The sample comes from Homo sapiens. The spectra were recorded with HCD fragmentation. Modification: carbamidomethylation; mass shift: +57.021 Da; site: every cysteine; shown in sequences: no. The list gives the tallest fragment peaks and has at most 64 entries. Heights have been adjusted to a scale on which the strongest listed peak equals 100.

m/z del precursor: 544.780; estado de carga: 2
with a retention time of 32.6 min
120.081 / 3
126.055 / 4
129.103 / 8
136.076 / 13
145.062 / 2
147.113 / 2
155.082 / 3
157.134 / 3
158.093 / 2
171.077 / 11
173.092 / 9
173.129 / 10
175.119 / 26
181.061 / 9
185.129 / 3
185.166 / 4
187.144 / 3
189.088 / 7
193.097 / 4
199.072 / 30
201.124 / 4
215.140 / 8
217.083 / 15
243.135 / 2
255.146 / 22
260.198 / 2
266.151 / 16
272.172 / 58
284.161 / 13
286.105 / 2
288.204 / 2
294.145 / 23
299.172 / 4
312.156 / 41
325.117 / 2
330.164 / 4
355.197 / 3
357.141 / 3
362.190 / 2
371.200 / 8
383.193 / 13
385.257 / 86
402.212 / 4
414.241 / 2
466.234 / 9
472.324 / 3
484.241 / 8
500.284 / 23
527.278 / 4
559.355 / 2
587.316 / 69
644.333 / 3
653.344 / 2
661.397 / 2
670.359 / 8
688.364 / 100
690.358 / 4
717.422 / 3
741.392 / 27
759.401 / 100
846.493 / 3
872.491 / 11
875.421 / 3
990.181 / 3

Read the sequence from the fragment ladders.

The precursor at m/z 544.780 with charge 2+ has a neutral mass of 1087.545 Da.

y ladder as read from the C-terminus, with water plus a proton (19.018) as the base:
y1 175.119: +156.101 = R
y2 272.172: +97.053 = P
y3 385.257: +113.085 = L/I
y4 500.284: +115.027 = D
y5 587.316: +87.032 = S
y6 688.364: +101.048 = T
y7 759.401: +71.037 = A
y8 872.491: +113.090 = L/I
From the end of the y ladder to the whole peptide (MH+): 216.06 = possibly D + T, or E + S

In the b series, reading runs from the N-terminus and begins at a proton (1.007):
b2 217.083: +216.076 = possibly D + T, or E + S
b3 330.164: +113.081 = L/I

These steps get as far as <216.076>LATSDLPR, leaving the gaps open. Read L as L or I.

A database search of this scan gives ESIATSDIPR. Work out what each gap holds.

ES weighs 216.075, for the gap of 216.076.
Total: 1087.551 Da calculated, 1087.545 Da from the precursor.

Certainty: strong
Peak identities:
m/z 175.119: y1
m/z 272.172: y2
m/z 385.257: y3
m/z 500.284: y4
m/z 587.316: y5
m/z 688.364: y6
m/z 759.401: y7
m/z 872.491: y8
m/z 217.083: b2
m/z 330.164: b3
m/z 158.093: y1-NH3
m/z 255.146: y2-NH3
m/z 670.359: y6-H2O
m/z 741.392: y7-H2O
m/z 371.200: y7-H2O^2
m/z 199.072: b2-H2O
m/z 312.156: b3-H2O
m/z 383.193: b4-H2O
m/z 484.241: b5-H2O
m/z 189.088: a2
m/z 155.082: internal AT-H2O
m/z 157.134: internal IA-CO
m/z 173.092: internal AT
m/z 173.129: internal SI-CO
m/z 185.129: internal IA
m/z 201.124: internal SI